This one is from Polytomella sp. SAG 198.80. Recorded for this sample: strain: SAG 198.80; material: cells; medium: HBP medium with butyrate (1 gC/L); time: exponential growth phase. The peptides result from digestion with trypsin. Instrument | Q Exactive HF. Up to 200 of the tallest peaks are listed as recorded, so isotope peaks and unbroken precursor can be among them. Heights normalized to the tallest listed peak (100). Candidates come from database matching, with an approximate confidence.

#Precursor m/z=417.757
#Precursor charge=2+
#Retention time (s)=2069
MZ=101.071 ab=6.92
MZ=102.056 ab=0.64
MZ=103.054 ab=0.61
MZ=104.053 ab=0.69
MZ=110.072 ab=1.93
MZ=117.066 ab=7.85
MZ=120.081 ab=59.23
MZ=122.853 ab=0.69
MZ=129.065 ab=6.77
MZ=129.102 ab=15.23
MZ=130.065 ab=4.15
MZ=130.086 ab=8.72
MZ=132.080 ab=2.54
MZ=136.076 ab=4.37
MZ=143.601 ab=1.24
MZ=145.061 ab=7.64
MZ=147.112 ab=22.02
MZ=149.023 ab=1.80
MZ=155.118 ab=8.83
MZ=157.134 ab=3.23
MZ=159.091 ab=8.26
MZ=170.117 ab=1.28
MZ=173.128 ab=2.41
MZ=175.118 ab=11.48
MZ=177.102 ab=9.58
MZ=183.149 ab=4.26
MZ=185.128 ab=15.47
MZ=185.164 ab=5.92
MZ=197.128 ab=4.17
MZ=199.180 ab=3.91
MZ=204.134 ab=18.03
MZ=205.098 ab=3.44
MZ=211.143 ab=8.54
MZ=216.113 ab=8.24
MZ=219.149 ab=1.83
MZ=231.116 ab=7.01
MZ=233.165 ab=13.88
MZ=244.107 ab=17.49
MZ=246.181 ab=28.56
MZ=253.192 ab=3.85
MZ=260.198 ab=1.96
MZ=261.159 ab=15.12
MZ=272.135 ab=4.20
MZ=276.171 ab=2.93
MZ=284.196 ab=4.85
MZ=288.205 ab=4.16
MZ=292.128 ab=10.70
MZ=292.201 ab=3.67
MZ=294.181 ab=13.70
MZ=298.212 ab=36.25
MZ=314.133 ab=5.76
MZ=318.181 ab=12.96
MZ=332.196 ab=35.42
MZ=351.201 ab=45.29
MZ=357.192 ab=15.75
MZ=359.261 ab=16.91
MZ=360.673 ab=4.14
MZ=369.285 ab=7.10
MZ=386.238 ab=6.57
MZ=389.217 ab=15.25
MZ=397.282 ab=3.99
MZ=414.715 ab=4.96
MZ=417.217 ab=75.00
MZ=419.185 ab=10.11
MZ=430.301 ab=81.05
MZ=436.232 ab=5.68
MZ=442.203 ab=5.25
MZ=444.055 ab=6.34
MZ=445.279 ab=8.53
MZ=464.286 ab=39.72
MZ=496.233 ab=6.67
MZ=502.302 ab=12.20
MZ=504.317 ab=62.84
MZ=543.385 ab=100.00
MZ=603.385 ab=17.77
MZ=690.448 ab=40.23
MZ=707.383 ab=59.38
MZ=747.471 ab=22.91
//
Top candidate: SGFLALVK
How sure: 99%
Alternative assignments: none found
Formula: C40H67N9O10
Theoretical neutral mass: 833.5011 Da
Share of listed intensity explained: 46%
Protein match: Ribosomal protein L2 C-terminal domain-containing protein (PPAR00522_LOCUS12827, A0A7S0V433)
Observed mass: 833.499 Da
Stretches of unproven order: none
Labelled peaks:
m/z 147.112: y1
m/z 246.181: y2
m/z 359.261: y3
m/z 430.301: y4
m/z 543.385: y5
m/z 690.448: y6
m/z 747.471: y7
m/z 145.061: b2
m/z 292.128: b3
m/z 129.102: y1-H2O
m/z 130.086: y1-NH3
m/z 117.066: a2
m/z 284.196: int. ALV
m/z 298.212: int. LAL
m/z 318.181: int. GFL
m/z 332.196: int. FLA
m/z 389.217: int. GFLA
m/z 397.282: int. LALV
m/z 445.279: int. FLAL
m/z 120.081: imm F